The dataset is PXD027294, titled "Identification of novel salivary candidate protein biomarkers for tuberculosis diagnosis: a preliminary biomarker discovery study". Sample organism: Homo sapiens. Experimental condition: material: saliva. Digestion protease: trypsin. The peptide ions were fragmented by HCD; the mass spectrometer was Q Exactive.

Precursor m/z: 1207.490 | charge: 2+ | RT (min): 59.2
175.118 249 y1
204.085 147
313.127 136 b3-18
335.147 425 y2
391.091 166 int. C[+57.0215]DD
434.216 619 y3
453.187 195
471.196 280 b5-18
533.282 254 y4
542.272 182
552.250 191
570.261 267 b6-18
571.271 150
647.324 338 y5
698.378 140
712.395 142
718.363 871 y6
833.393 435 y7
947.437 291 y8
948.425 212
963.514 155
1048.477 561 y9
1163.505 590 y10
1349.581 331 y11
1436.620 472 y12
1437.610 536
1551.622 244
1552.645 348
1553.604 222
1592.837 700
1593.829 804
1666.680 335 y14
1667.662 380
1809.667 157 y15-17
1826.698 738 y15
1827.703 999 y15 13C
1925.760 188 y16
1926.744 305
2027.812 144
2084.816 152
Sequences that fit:
#1 GSWGTVC[+57.0215]DDSWDTNDANVVC[+57.0215]R (0.99)
Modified residues: carbamidomethylation on C7 and carbamidomethylation on C20
Monoisotopic mass: 2412.9699 Da
Cleavages seen: 15 of 20
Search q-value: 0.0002
Species: Homo sapiens
Neutral mass: 2412.965 Da
Residues whose order the peaks leave open: G1-T5